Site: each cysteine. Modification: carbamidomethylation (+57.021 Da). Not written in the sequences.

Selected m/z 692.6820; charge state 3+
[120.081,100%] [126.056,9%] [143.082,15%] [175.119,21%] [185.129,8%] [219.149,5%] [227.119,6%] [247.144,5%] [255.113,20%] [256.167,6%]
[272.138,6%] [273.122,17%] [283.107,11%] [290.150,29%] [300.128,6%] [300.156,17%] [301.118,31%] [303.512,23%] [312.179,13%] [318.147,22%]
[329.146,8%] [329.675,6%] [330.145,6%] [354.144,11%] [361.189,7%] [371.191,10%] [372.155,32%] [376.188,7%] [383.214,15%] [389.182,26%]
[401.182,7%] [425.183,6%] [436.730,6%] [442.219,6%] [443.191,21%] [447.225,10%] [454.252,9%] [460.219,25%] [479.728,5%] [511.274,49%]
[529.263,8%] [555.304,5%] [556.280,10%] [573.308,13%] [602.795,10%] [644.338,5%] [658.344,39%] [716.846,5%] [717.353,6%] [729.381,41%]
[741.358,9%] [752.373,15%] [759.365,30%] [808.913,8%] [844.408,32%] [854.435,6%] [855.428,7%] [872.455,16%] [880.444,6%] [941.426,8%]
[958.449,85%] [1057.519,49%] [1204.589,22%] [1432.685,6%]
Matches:
1. [Acetyl]-QFAALADLFVNDAFGAAHR [80%]
Neutral mass: 2075.024 Da
Explained peaks:
120.081	immonium F
143.082	a1+
175.119	y1+
185.129	internal AL
219.149	internal FV-CO
247.144	internal FV
256.167	internal AAL
290.150	a2+
300.156	internal LAD
301.118	b2-NH3+
312.179	y2+
318.147	b2+
329.146	internal VND
329.675	y6++
361.189	a3+
371.191	internal ALAD
372.155	b3-NH3+
376.188	internal DLF
383.214	y3+
389.182	b3+
443.191	b4-NH3+
447.225	internal ADLF
454.252	y4+
460.219	b4+
479.728	y9++
511.274	y5+
529.263	y10++
556.280	b5-NH3+
573.308	b5+
602.795	y11++
644.338	b6+
658.344	y6+
716.846	y13++
717.353	y13++ isotope
729.381	y7+
741.358	b7-H2O+
752.373	y14++
759.365	b7+
808.913	y15++
844.408	y8+
854.435	b8-H2O+
855.428	b8-NH3+
872.455	b8+
941.426	y9-NH3+
958.449	y9+
1057.519	y10+
1204.589	y11+
1432.685	y13+

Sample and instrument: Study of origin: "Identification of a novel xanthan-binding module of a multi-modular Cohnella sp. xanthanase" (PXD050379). The biological source of the sample is Cohnella sp. Experimental condition: strain: 56 VKM B-36720; genome: JAZDQE000000000; material: culture supernatant (secretome); extract: in-gel tryptic digest. The digestion used trypsin. The instrument was Q Exactive HF, and the fragmentation method was HCD.